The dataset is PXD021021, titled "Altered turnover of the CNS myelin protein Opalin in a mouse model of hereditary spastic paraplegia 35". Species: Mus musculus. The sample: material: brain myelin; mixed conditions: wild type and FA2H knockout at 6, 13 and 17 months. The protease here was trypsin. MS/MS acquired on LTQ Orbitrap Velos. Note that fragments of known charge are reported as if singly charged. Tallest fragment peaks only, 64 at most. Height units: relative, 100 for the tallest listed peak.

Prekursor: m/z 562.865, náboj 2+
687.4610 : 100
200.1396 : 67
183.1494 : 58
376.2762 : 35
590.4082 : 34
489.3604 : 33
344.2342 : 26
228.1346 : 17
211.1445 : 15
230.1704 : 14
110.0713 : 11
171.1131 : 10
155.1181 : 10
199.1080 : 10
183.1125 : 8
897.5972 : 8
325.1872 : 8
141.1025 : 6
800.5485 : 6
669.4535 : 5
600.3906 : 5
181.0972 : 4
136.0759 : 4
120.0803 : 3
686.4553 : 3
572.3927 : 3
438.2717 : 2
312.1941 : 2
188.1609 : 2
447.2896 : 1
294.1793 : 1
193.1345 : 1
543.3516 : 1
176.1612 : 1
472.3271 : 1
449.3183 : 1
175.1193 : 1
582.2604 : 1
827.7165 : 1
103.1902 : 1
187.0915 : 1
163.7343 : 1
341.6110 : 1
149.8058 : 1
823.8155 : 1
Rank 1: NIPIPTLK(+229.16) - very strong
Formula: C50[13C]4H94N11[15N]O13
Theoretical neutral mass: 1123.7168 Da
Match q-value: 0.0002
Observed mass: 1123.715 Da
Residues whose order the peaks leave open: N1-I2
Fragment assignments:
171.1131,int PT-CO
181.0972,int PT-H2O
183.1494,int IP-CO
199.1080,int PT
200.1396,a2
211.1445,int IP
228.1346,b2
230.1704,intact tag
294.1793,int IPT-H2O
312.1941,int IPT
325.1872,b3
344.2342,y4^2
376.2762,y1
438.2717,b4
489.3604,y2
572.3927,y3-H2O
590.4082,y3
669.4535,y4-H2O
687.4610,y4
800.5485,y5
897.5972,y6